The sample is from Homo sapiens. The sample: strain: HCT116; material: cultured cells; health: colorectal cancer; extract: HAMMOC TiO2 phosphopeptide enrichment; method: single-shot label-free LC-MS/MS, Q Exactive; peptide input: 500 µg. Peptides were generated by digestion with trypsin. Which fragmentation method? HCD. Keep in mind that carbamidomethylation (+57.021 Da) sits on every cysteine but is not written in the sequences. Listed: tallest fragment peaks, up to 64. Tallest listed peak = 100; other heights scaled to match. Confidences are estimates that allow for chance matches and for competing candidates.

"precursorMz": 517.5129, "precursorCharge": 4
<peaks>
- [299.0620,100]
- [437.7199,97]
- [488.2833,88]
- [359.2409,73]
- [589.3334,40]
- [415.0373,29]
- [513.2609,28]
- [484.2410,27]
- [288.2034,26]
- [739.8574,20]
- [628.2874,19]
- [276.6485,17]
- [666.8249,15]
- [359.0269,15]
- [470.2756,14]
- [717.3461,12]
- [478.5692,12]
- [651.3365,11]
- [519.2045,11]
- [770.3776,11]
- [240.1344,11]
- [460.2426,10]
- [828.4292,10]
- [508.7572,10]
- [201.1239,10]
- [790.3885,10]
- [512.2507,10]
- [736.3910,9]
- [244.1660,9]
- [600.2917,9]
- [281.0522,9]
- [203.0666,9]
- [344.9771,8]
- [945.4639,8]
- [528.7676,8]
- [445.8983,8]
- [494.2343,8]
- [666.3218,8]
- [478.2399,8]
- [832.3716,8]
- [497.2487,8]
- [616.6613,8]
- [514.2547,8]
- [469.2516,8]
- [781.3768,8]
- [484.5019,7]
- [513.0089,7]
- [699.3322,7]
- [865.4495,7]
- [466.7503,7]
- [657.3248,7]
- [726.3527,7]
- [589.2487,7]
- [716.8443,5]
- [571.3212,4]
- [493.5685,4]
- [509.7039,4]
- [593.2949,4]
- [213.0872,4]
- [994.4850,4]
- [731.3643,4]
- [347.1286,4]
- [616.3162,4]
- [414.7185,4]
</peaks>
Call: DSEKEKDLKEEFTEALR
Estimated probability: 0.99
Modified residues: none; Chemical formula: C88H143N23O34; Calculated monoisotopic mass: 2066.0168 Da; Error: +2.8 ppm; Matched intensity: 43%; Backbone bonds with an ion: 13 of 16; Protein: Tripeptidyl-peptidase 2 (TPP2, P29144); Protein positions: 1010-1026; Observed mass: 2066.022 Da; Residues the ladder does not order: E3-E5, L16-R17
Fragment matches:
b2: 203.0666
y2: 288.2034
y3: 359.2409
y4-H2O: 470.2756
y4: 488.2833
b12³⁺: 493.5685
parent-H2O⁴⁺: 513.0089
parent-NH3⁴⁺: 513.2609
b9-NH3²⁺: 528.7676
y5-H2O: 571.3212
b5: 589.2487
y5: 589.3334
b10-NH3²⁺: 593.2949
y16³⁺: 651.3365
b11-H2O²⁺: 657.3248
b11²⁺: 666.3218
b6-H2O: 699.3322
b6: 717.3461
b12²⁺: 739.8574
b13-H2O²⁺: 781.3768
b13²⁺: 790.3885
b7: 832.3716
y7: 865.4495
b8: 945.4639
y8: 994.4850